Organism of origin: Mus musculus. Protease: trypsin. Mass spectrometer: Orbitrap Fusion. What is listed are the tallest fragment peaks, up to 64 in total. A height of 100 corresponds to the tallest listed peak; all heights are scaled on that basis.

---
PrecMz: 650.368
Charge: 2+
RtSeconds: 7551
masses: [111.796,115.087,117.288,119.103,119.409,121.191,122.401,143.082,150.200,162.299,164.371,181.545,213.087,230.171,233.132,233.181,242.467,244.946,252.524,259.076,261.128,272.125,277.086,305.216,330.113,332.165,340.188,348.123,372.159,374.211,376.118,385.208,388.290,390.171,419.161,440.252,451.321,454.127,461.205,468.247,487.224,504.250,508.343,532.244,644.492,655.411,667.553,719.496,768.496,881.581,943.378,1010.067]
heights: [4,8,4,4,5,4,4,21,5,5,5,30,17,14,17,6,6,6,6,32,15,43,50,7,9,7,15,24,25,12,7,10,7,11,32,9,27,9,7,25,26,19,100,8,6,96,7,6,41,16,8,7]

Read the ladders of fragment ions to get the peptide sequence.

Converting the precursor at m/z 650.368 (2+) to neutral mass gives 1298.721 Da.

The y series is read from the C-terminus and starts from water plus a proton (19.018):
y1 451.321: +432.303 = K(+304.21)
y2 508.343: +57.022 = G
y3 655.411: +147.068 = F
y4 768.496: +113.085 = L/I
y5 881.581: +113.085 = L/I
Last y ion to whole peptide (MH+): 418.15 = an unassigned stretch

The b-ion series, read from the N-terminus, with a start of 1.007 (one proton):
b2 143.082: +142.075 = maybe A + A
b3 272.125: +129.043 = E
b4 419.161: +147.036 = M(+15.99)
b5 532.244: +113.083 = L/I

Sequence with mass gaps: <gap 142.075>EM[+15.9949]LLFGK[+304.2071]. Any L could be I.

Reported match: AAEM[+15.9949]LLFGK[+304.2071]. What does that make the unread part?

AA accounts for the 142.075 gap (calc. 142.074).
The peptide's calculated mass is 1298.723 Da.

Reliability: confident
Peak assignments: y1 (451.321) | y2 (508.343) | y3 (655.411) | y4 (768.496) | y5 (881.581) | b2 (143.082) | b3 (272.125) | b4 (419.161) | b5 (532.244) | b5-CH4SO (468.247) | a2 (115.087) | a5 (504.250) | int(M[+15.9949]L-CO) (233.132) | int(EM[+15.9949]-H2O) (259.076) | int(M[+15.9949]L) (261.128) | int(EM[+15.9949]) (277.086) | int(AEM[+15.9949]-H2O) (330.113) | int(AEM[+15.9949]) (348.123) | int(EM[+15.9949]L-H2O) (372.159) | int(M[+15.9949]LL) (374.211) | int(EM[+15.9949]L) (390.171) | int(AEM[+15.9949]L) (461.205) | cleaved tag (305.216)